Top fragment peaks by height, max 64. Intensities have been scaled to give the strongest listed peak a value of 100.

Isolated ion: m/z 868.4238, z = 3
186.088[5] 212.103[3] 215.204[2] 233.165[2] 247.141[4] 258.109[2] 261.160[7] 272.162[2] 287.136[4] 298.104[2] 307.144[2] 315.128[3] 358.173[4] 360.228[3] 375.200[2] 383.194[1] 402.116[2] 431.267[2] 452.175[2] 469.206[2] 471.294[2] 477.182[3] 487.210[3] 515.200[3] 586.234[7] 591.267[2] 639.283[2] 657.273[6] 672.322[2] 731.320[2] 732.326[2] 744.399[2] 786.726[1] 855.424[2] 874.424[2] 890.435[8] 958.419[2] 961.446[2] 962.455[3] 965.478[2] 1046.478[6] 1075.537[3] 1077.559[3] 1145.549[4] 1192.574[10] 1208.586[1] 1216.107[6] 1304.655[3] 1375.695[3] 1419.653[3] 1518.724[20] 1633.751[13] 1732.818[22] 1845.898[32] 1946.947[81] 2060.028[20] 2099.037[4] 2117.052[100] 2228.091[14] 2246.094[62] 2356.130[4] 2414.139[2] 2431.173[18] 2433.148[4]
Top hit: ATGQEGLTLVDVWEVDRETEAER (prob. 0.99)
Molecular formula: C110H175N31O42 | Theoretical neutral mass: 2602.2511 Da | Error: -0.6 ppm | Intensity explained: 78% | Bonds covered: 12 of 22 | Measured neutral mass: 2602.250 Da
Fragment assignments: 375.200: y3; 890.435: y7; 1419.653: y11; 1518.724: y12; 1633.751: y13; 1732.818: y14; 1845.898: y15; 1946.947: y16; 2060.028: y17; 2117.052: y18; 2246.094: y19; 2431.173: y21; 358.173: b4; 487.210: b5; 287.136: y2-NH3; 2099.037: y18-H2O; 2228.091: y19-H2O; 2356.130: y20-H2O; 2414.139: y21-NH3; 212.103: b3-H2O; 469.206: b5-H2O; 186.088: internal-GQ; 258.109: internal-QE; 272.162: internal-GLT; 315.128: internal-GQE

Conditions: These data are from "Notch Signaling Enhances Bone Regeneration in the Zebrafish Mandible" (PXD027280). Species of origin: Danio rerio. Recorded for this sample: material: regenerating mandible tissue. The protein sample was treated with trypsin for digestion. The instrument in this experiment was Q Exactive HF. Processing: isotope clusters collapsed and converted to charge 1; other peaks left as measured.